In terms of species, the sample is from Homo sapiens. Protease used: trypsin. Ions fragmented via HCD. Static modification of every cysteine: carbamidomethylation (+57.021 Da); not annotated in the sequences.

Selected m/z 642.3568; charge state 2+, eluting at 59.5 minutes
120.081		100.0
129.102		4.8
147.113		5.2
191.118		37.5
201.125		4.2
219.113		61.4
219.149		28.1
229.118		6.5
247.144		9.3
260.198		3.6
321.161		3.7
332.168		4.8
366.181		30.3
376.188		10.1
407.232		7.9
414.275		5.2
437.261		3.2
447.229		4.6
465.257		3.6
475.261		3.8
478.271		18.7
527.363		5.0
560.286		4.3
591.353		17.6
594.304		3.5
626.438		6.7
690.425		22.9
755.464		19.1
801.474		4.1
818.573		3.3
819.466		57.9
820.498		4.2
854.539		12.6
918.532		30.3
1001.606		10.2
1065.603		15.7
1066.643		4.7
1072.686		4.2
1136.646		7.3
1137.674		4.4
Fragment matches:
147.113 y1
260.198 y2
407.232 y3
478.271 y4
591.353 y5
690.425 y6
819.466 y7
918.532 y8
1065.603 y9
1136.646 y10
219.113 b2
366.181 b3
465.257 b4
129.102 y1-H2O
414.275 y4-CH4SO
755.464 y7-CH4SO
854.539 y8-CH4SO
1001.606 y9-CH4SO
191.118 a2
201.125 int VE-CO
219.149 int FV-CO
229.118 int VE
247.144 int FV
376.188 int FVE
120.081 Imm-F
Rank 1: FAFVEVIAM(+15.99)IK 99%
Modified residues: oxidation on M9 | Molecular formula: C62H98N12O15S | Precursor mass error: -0.4 ppm | Intensity explained: 89% | Observed mass: 1282.699 Da | Residues whose order the peaks leave open: none